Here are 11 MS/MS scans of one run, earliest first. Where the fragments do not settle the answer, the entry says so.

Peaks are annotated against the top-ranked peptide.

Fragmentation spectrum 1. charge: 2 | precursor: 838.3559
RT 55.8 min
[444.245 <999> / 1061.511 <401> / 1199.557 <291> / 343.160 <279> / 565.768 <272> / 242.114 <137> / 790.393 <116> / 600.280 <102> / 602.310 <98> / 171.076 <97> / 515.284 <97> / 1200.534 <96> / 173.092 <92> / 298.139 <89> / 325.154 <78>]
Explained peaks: b2 173.092, b3-H2O 242.114, int PAE 298.139, b4-H2O 343.160, y4 444.245, y5 515.284, y12-H3PO4^2 565.768, y6 602.310, y8 790.393, y11 1061.511
Proposed peptides: {"ATSTSS[Phospho]PSSSTSAPAEK": "tentative, 55%", "ATS[Phospho]TSSPSSSTSAPAEK": "speculative, 25%"}
Same sequence; the site is what is uncertain.
From protein: Probable arginine--tRNA ligase, cytoplasmic (rars-1, Q19825)

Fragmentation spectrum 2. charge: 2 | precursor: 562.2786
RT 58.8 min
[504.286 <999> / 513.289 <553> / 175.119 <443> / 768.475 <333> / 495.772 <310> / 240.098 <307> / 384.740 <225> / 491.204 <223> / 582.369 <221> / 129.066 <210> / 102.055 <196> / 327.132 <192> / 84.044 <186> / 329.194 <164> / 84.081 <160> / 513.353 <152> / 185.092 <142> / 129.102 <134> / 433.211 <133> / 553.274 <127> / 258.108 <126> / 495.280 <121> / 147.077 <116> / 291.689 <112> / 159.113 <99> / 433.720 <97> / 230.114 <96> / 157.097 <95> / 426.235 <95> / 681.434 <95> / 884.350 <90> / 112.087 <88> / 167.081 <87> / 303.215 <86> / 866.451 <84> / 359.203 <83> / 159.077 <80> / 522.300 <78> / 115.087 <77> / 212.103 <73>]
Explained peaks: immonium E-H2O 84.044, immonium K-NH3 84.081, a1 102.055, immonium R-NH3 112.087, y1 175.119, a2 230.114, b2-H2O 240.098, b2 258.108, y5-H3PO4^2 291.689, y2 303.215, b3-H2O 327.132, y7-H3PO4^2 384.740, b8-H3PO4^2 426.235, prec-H3PO4^2 513.289, y4 513.353, prec-H2O^2 553.274, y5-H3PO4 582.369, y6-H3PO4 681.434, y7-H3PO4 768.475, y7 866.451
Proposed peptides: {"EQSVS[Phospho]PIKR": "firm, 99%"}
Precursor error: -0.7 ppm; From protein: Host cell factor homolog hcf-1 (hcf-1, G5EC23)

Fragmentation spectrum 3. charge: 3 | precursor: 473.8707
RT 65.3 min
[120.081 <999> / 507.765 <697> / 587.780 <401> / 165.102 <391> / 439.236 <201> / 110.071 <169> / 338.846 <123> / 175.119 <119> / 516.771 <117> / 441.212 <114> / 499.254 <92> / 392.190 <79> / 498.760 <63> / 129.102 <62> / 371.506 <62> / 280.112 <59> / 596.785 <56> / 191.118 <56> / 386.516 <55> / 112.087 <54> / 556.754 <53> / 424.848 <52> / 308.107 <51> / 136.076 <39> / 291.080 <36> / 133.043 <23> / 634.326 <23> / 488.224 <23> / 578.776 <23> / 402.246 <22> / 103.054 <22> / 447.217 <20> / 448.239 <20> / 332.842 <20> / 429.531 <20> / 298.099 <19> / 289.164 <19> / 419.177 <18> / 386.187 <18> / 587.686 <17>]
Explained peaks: immonium H 110.071, immonium R-NH3 112.087, immonium F 120.081, immonium C(cam) 133.043, immonium Y 136.076, y1 175.119, a2 280.112, y2 289.164, int C[Carbamidomethyl]H 298.099, b2 308.107, y8^3 371.506, y3 402.246, y9^3 424.848, y7-H3PO4^2 439.236, prec-H3PO4^3 441.212, y7^2 488.224, y8-H3PO4^2 507.765, y8^2 556.754, y9-H3PO4^2 587.780, y5-H3PO4 634.326
Proposed peptides: {"FC[Carbamidomethyl]HSRYS[Phospho]LNR": "fair, 70%", "FC[Carbamidomethyl]HS[Phospho]RYSLNR": "speculative, 25%"}
Same sequence; the site is what is uncertain.
From protein: TWiK family of potassium channels protein 7 (twk-7, P34410)

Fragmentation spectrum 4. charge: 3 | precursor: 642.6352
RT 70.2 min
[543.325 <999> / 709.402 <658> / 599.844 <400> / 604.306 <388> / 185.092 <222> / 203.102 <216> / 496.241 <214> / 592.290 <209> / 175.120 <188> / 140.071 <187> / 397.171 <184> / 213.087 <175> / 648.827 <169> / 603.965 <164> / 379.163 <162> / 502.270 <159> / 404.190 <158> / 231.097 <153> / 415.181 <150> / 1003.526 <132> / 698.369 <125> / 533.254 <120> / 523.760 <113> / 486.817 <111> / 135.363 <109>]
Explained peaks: y1 175.120, a2 203.102, b2-H2O 213.087, b2 231.097, y7^2 404.190, b4-H2O 415.181, y9-H3PO4^2 523.760, y5 543.325, y10-H3PO4^2 592.290, y11-H3PO4^2 648.827, y12-H3PO4^2 698.369, y7-H3PO4 709.402
Proposed peptides: {"ETTTVIHRT[Phospho]PS[Phospho]PTGLR": "firm, 99%"}
Precursor error: +1.5 ppm; From protein: Calponin-homology (CH) domain-containing protein (fln-2, D0VWL6)

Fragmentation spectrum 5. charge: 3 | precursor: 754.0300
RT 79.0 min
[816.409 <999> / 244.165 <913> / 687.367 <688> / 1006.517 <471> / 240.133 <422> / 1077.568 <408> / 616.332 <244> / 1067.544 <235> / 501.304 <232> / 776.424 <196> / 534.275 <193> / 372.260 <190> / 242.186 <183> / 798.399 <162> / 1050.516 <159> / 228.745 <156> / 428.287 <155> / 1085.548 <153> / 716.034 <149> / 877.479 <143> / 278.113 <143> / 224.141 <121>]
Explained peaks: b2 242.186, y2 244.165, int YN 278.113, y3 372.260, b4 428.287, y4 501.304, y5 616.332, y6 687.367, b7 776.424, y7-H2O 798.399, y7 816.409, b8 877.479, b9 1006.517, b10 1077.568, y10-H3PO4 1085.548
Proposed peptides: {"KLSVYNATEATS[Phospho]VEADEKPK": "fair, 80%", "KLSVYNATEAT[Phospho]SVEADEKPK": "speculative, 20%"}
Same sequence; the site is what is uncertain.
From protein: K+/Cl-Cotransporter (kcc-2, H2KZC3)

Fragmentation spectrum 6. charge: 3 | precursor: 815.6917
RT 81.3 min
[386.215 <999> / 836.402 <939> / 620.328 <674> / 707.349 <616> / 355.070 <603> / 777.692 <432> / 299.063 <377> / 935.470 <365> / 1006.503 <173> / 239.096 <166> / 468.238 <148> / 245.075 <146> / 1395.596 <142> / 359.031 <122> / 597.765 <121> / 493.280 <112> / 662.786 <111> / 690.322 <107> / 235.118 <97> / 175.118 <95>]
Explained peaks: y1 175.118, int PH 235.118, int ED 245.075, y3 386.215, y8^2 468.238, y5 620.328, y12^2 690.322, b6 707.349, b7 836.402, y8 935.470, y9 1006.503
Proposed peptides: {"QALS[Phospho]KVEDDEDEAVESPHPNR": "good, 90%"}
Precursor error: +1.6 ppm; From protein: MFS domain-containing protein (mct-4, H2L0E6)

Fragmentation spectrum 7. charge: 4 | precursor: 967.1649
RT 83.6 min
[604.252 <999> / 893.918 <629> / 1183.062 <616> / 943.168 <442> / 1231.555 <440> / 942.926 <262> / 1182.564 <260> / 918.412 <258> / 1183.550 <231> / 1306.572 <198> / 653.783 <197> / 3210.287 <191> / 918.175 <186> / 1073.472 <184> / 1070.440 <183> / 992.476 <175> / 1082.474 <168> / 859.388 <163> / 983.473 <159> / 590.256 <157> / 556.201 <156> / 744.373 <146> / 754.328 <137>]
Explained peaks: b5 556.201, b11^2 604.252, b12^2 653.783, y15-H3PO4^2 893.918, y15^2 942.926, b10 1070.440, y21-H3PO4^2 1231.555, b12 1306.572
Proposed peptides: {"TSHDDGITDQHVPSQS[Phospho]PVPSEEDDHVT[Phospho]HEQIIR": "speculative, 35%", "TSHDDGITDQHVPSQS[Phospho]PVPS[Phospho]EEDDHVTHEQIIR": "speculative, 15%", "TSHDDGITDQHVPS[Phospho]QSPVPSEEDDHVT[Phospho]HEQIIR": "speculative, 5%"}
Same sequence; the site is what is uncertain.

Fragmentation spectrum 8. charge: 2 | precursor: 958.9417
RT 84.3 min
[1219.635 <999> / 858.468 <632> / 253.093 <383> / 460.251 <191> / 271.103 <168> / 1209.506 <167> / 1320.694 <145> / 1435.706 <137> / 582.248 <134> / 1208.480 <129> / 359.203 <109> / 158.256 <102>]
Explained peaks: b3-H3PO4 271.103, y3 359.203, y4 460.251, y8 858.468, y11 1219.635, y13 1435.706
Proposed peptides: {"NS[Phospho]SIDTPYTPTTVTPSR": "tentative, 45%", "NSS[Phospho]IDTPYTPTTVTPSR": "tentative, 40%"}
Same sequence; the site is what is uncertain.
From protein: JmjC domain-containing histone demethylation protein 1 (jhdm-1, Q95Q98)

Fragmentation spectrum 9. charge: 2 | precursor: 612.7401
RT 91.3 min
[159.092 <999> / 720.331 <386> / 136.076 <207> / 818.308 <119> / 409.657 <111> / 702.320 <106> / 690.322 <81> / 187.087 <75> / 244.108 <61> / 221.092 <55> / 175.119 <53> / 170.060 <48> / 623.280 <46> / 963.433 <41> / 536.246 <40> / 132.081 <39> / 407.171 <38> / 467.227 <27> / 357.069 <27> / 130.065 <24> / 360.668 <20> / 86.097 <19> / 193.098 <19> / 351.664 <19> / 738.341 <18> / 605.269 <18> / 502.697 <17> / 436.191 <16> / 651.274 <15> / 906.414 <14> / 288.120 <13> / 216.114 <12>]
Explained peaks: immonium Y 136.076, immonium W 159.092, y1 175.119, a2 193.098, int GW-CO 216.114, b2 221.092, int GW 244.108, y6-H3PO4^2 360.668, b3 407.171, y6^2 409.657, y3 467.227, y7^2 502.697, y4-H3PO4 536.246, y5-H3PO4 623.280, y6-H3PO4 720.331, y6 818.308, y7-H3PO4 906.414, y8-H3PO4 963.433
Proposed peptides: {"YGWPSS[Phospho]YER": "fair, 65%", "YGWPS[Phospho]SYER": "speculative, 35%"}
Same sequence; the site is what is uncertain.

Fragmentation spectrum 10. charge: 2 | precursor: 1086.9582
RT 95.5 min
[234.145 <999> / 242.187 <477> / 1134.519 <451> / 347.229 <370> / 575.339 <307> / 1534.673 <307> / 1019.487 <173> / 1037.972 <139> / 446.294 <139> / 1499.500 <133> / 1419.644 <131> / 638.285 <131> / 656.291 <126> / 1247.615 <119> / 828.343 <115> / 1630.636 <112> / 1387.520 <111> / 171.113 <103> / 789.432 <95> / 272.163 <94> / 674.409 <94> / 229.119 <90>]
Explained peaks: b2 171.113, int DI 229.119, y2 234.145, int IK 242.187, b3 272.163, y3 347.229, y4 446.294, y5 575.339, b7-H3PO4 656.291, y6 674.409, y7 789.432, b9-H3PO4 828.343, y9 1019.487, prec-H3PO4^2 1037.972, y10 1134.519, y11 1247.615, y13 1419.644, b14 1499.500, y14 1534.673
Proposed peptides: {"IGTAS[Phospho]EDGDIDDDDVEVIKS": "fair, 70%", "IGT[Phospho]ASEDGDIDDDDVEVIKS": "speculative, 25%"}
Same sequence; the site is what is uncertain.
From protein: Heme transporter hrg-4 (hrg-4, Q20106)

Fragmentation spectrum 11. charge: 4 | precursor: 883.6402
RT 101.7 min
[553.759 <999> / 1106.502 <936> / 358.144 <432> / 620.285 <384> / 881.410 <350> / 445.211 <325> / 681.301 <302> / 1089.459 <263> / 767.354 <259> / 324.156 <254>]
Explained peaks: int PPE 324.156, int EPM 358.144, y10^2 553.759, y6 620.285, y7 767.354, y8 881.410, y10 1106.502
Proposed peptides: {"EQEPAFEPEKLHET[Phospho]PPEPMEPQNFGESEAK": "tentative, 60%"}

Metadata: The origin of the sample is Caenorhabditis elegans. Experimental condition: material: whole animals, neuronal proteins labelled by TurboID; genotype: pan-neuronal pkc-1(A160E) gain of function; pan-neuronal TurboID; time: young adult; extract: streptavidin-enriched proteins, phosphopeptides. Proteins were cut into peptides with trypsin. MS instrument: Q Exactive HF | fragmentation: HCD.